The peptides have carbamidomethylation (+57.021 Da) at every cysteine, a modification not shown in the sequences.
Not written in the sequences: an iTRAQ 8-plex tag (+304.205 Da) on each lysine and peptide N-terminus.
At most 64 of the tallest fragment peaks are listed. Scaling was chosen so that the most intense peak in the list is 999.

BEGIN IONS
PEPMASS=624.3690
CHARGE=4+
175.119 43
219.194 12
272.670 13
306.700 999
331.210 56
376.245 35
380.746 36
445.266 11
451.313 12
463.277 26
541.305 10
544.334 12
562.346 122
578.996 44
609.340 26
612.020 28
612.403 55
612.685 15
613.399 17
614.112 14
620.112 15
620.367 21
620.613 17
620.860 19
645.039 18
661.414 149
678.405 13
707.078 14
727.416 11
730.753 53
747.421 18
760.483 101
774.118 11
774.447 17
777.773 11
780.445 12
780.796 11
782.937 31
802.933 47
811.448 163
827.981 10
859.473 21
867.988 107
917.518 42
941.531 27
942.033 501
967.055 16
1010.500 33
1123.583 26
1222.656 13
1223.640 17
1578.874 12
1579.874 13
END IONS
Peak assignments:
- 175.119: y1 +R
- 612.403: y5
- 306.700: y5(2+)
- 727.416: y6 +D
- 747.421: y13(2+)
- 782.937: y14(2+) +A
- 811.448: y15(2+) +G
- 541.305: y15(3+)
- 867.988: y16(2+) +I
- 578.996: y16(3+)
- 917.518: y17(2+) +V
- 612.020: y17(3+)
- 967.055: y18(2+) +V
- 645.039: y18(3+)
- 707.078: y20(3+) +SV
- 376.245: b1 +A
- 463.277: b2 +S
- 562.346: b3 +V
- 661.414: b4 +V
- 760.483: b5 +V
- 827.981: b14(2+)
- 942.033: b16(2+) +ID
- 774.118: b20(3+)
- 802.933: y15-17(2+)
- 859.473: y16-17(2+)
- 445.266: b2-18
- 544.334: b3-18
- 678.405: b11-17(2+)
- 620.112: parent-17(4+)
- 620.367: parent-17(4+) iso1
- 620.613: parent-17(4+) iso2
- 620.860: parent-17(4+) iso3
- 774.447: b20(3+) iso1
Call: ASVVVIGATNRPNAIDPALRR
Reliability: 99%
Elemental formula: C101[13C]7H188N35[15N]O31 | Theoretical neutral mass: 2493.4446 Da | Error: +0.9 ppm | Matched intensity: 86% | Bond coverage: 12 of 20 | Measured neutral mass: 2493.447 Da | Order taken from the database: T9-A14, P17-R20

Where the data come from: Sample origin: Phaeodactylum tricornutum. Conditions of this sample: material: cells. The protein sample was treated with trypsin for digestion. The peptides were measured on LTQ Orbitrap Velos.